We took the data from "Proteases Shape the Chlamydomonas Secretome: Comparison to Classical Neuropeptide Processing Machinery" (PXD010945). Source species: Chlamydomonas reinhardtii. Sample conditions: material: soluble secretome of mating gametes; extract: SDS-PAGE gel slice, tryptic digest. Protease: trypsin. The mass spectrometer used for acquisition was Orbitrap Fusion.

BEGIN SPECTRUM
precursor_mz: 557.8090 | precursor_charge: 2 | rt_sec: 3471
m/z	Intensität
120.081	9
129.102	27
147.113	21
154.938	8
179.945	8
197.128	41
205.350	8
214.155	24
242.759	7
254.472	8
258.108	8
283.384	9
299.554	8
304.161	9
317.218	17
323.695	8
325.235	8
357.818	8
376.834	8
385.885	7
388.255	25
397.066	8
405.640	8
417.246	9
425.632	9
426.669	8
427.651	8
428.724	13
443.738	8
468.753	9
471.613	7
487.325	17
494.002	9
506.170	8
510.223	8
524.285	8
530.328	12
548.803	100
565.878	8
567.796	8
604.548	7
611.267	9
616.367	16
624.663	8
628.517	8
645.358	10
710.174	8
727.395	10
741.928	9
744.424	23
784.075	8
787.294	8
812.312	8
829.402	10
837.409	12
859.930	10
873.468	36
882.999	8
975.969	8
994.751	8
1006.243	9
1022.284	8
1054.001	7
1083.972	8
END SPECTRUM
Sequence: QLEQEVAGLK [0.99]
PTMs: none
Molecular formula: C48H83N13O17
Precursor error: +0.4 ppm
Explained intensity: 45%
Bonds covered: 7 of 9
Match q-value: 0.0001
Neutral mass: 1113.603 Da
Order not shown by the fragments: Q1-L2, G8-L9
Annotation: 129.10 -> y1-H2O; 147.11 -> y1; 214.16 -> a2; 258.11 -> int. EQ; 317.22 -> y3; 388.26 -> y4; 428.72 -> y8-NH3(2+); 487.33 -> y5; 548.80 -> p-H2O(2+); 611.27 -> b5-NH3; 616.37 -> y6; 727.40 -> y7-NH3; 744.42 -> y7; 837.41 -> b8-H2O; 873.47 -> y8